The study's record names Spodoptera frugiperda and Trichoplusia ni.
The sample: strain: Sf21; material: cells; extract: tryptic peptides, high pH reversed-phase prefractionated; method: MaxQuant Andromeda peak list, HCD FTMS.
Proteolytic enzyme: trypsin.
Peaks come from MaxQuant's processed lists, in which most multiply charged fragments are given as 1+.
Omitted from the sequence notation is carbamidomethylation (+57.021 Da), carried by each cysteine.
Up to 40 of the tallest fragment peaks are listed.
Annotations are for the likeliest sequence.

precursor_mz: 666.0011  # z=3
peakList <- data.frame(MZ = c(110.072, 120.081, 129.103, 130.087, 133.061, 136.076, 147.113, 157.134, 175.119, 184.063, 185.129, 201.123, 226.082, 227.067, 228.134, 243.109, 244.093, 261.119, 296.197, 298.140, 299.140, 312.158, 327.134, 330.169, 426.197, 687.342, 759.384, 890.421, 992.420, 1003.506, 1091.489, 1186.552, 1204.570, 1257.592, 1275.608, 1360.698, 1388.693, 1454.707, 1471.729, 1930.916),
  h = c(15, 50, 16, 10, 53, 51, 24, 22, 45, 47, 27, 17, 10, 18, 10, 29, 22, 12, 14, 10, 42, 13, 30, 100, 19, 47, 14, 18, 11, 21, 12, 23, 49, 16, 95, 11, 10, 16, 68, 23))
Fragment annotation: [(133.061, "y1 +N"), (261.119, "y2 +Q"), (185.129, "b2 +AL"), (1204.570, "b11"), (1275.608, "b12 +A"), (1388.693, "b13 +I"), (243.109, "y2-18"), (244.093, "y2-17"), (1186.552, "b11-18"), (1257.592, "b12-18"), (1471.729, "b14-18"), (157.134, "a2"), (1360.698, "a13"), (201.123, "internal VT"), (228.134, "internal VQ"), (110.072, "Imm-H"), (120.081, "Imm-F")]
Top candidate: ALVTDTHHNTNAITFVQN [90%]
PTMs: none
Elemental formula: C86H134N26O29
Monoisotopic mass: 1994.9810 Da
Precursor error: +0.2 ppm
Cleavages seen: 6 of 17
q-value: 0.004
Cleavage: one end was not made by the enzyme
Residues whose order the peaks leave open: A1-L2, V3-N11, T14-V16